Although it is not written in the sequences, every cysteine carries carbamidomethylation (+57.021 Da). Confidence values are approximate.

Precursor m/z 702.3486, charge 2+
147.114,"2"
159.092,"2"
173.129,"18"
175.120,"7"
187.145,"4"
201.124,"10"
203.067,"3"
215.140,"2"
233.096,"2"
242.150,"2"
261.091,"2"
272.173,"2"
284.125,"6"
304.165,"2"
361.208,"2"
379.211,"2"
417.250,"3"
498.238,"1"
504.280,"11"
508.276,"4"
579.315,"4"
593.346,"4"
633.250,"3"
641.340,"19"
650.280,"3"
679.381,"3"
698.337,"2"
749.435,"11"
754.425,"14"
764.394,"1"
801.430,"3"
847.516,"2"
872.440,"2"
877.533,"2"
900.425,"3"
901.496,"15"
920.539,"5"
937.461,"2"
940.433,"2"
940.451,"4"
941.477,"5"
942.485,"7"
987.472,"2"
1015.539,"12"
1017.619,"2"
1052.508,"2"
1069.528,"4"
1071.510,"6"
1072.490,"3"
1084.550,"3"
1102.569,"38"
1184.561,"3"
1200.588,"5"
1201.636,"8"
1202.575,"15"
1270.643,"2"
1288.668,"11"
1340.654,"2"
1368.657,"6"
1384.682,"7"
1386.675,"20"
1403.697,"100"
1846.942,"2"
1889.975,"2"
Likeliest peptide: N(deam)SVSNFLHSLER - 99%
Elemental formula: C60H94N18O21; Source protein: Acetyl-CoA carboxylase 1 (ACACA, Q13085)
Ion assignments:
| m/z | ion |
|---|---|
| 1403.697 | parent |
| 1102.569 | y9 |
| 641.340 | y5 |
| 901.496 | y7 |
| 754.425 | y6 |
| 1015.539 | y8 |
| 504.280 | y4 |
| 1288.668 | y11 |
| 1201.636 | y10 |
| 175.120 | y1 |
| 284.125 | b3-H2O |
| 508.276 | y8++ |
| 203.067 | b2 |
| 900.425 | b8 |
| 417.250 | y3 |
| 1084.550 | y9-H2O |
| 633.250 | b6-NH3 |
| 650.280 | b6 |
| 304.165 | y2 |
| 987.472 | b9 |

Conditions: organism=Homo sapiens. Peptides were generated by digestion with trypsin. The mass spectrometer used for acquisition was Orbitrap Exploris 480. Charge deconvolution was applied to those fragments whose charge was readable.